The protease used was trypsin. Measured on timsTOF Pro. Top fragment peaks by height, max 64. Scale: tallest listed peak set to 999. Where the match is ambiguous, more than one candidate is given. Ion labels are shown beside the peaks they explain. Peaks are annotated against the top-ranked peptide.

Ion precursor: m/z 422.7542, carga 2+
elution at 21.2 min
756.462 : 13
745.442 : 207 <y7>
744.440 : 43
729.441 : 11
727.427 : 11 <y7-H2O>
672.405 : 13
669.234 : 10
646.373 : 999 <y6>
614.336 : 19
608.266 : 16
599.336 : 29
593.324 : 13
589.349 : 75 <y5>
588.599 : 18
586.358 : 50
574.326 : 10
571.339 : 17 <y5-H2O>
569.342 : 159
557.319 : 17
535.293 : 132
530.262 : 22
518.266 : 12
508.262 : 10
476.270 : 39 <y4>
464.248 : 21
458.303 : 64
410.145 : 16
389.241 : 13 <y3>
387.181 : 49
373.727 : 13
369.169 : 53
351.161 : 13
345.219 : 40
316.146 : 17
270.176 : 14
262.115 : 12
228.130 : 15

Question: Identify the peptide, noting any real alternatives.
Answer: VVGLSELK
Estimated probability: 99%

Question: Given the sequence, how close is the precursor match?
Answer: The error is -15.0 ppm relative to the theoretical m/z of 422.7606.

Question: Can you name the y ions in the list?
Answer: y3, y4, y5, y6 and y7.

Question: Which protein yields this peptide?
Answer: alcohol dehydrogenase (PDIGIT_LOCUS2029, A0A9W4U311), residues 324 to 331.